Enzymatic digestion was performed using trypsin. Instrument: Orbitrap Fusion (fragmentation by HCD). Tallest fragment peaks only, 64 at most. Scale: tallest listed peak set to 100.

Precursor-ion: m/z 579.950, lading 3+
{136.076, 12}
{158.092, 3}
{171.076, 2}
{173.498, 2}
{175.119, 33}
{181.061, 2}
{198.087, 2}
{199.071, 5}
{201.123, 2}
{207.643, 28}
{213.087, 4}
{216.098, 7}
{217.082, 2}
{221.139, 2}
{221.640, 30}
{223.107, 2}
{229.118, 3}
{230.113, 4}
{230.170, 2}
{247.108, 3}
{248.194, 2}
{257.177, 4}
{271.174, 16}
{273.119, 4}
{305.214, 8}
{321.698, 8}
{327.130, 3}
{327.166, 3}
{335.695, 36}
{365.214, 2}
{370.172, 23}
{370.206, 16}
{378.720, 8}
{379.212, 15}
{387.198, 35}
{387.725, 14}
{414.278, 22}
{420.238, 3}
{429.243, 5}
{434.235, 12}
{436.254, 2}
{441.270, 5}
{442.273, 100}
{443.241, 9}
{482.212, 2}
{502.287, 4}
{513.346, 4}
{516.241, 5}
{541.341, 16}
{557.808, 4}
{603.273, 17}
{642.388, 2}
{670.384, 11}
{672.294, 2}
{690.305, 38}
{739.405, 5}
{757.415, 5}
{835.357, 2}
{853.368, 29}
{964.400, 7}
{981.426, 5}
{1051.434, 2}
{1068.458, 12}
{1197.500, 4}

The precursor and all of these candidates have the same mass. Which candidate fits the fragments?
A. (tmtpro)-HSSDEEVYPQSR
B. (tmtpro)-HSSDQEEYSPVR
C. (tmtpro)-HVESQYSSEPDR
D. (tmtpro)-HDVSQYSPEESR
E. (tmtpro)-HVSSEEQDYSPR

C, peptide (tmtpro)-HVESQYSSEPDR.

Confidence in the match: 99%
Ion assignments: immonium Y 136.08, y1-NH3 158.09, y1 175.12, internal SQ-H2O 198.09, internal ES-H2O 199.07, internal VE-CO 201.12, internal PD 213.09, internal SQ 216.10, internal ES 217.08, b1++ 221.64, internal VE 229.12, b2++ 271.17, y2-NH3 273.12, cleaved tag 305.21, b3++ 335.70, y3-NH3 370.17, b4-H2O++ 370.21, b4++ 379.21, y3 387.20, a1 414.28, b5-H2O++ 434.24, b1 442.27, b5++ 443.24, y8-H2O++ 482.21, a2 513.35, y4 516.24, b2 541.34, y5 603.27, a3 642.39, b3 670.38, y6-H2O 672.29, y6 690.31, b4-H2O 739.41, b4 757.42, y7-H2O 835.36, y7 853.37, y8-NH3 964.40, y8 981.43, y9-NH3 1051.43, y9 1068.46, y10 1197.50